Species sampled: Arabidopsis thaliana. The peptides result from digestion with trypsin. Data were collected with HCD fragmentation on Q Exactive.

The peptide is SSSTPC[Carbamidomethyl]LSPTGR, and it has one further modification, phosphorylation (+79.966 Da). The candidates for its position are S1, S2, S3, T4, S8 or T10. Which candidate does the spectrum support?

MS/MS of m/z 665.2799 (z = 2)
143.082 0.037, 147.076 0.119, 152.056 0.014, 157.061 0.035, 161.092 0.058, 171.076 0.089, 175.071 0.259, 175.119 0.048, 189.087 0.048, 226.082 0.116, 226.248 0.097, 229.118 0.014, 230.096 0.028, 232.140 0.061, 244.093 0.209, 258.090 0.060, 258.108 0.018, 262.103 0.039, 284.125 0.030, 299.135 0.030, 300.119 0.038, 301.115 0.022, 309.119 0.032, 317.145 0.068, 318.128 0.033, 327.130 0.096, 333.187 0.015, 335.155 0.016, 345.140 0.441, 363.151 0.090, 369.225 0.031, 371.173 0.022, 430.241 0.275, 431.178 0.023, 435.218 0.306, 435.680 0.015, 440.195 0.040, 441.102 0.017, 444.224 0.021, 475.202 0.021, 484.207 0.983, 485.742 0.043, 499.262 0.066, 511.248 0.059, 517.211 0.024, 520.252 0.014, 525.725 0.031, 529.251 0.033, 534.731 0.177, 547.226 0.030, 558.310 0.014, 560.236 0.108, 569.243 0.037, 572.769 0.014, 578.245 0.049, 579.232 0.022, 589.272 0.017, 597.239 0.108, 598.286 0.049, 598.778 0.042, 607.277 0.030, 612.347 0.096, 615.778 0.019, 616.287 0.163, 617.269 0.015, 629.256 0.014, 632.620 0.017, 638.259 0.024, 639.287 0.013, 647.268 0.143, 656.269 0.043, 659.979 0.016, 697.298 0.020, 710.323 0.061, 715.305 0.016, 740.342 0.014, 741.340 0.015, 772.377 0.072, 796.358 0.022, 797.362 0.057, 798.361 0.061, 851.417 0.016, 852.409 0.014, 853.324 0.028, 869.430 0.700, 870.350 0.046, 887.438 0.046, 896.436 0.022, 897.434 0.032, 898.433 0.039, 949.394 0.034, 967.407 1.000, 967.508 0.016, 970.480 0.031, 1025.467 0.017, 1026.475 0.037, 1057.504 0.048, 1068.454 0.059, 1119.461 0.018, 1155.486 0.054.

The location is S8: SSSTPC[Carbamidomethyl]LS[Phospho]PTGR. Ion evidence (y3 at 333.187 and y4 at 430.241) fits S8, not T10. A fit to y8^2 at 484.207, y5 at 597.239 and y8 at 967.407 is obtained with S8 and not with T4. On the basis of y8^2 at 484.207, y9^2 at 534.731 and y8 at 967.407, the site that fits is S8, not S3.

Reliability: secure
Fragment annotation:
147.08	a2
157.06	b2-H2O
161.09	int ST-CO
171.08	int ST-H2O
175.07	b2
175.12	y1
189.09	int ST
230.10	int PC[Carbamidomethyl]-CO
232.14	y2
244.09	b3-H2O
258.09	int PC[Carbamidomethyl]
262.10	b3
333.19	y3
335.16	a4
345.14	b4-H2O
363.15	b4
371.17	int PC[Carbamidomethyl]L
430.24	y4
435.22	y8-H3PO4^2
435.68	y7^2
475.20	y8-H2O^2
484.21	y8^2
485.74	y9-H3PO4^2
499.26	y5-H3PO4
525.73	y9-H2O^2
534.73	y9^2
569.24	y10-H2O^2
572.77	y11-H3PO4^2
578.25	y10^2
579.23	y5-H2O
597.24	y5
612.35	y6-H3PO4
616.29	precursor-H3PO4^2
656.27	precursor-H2O^2
710.32	y6
715.31	b7-H2O
772.38	y7-H3PO4
853.32	y7-NH3
869.43	y8-H3PO4
870.35	y7
949.39	y8-H2O
967.41	y8
970.48	y9-H3PO4
1057.50	y10-H3PO4
1068.45	y9
1155.49	y10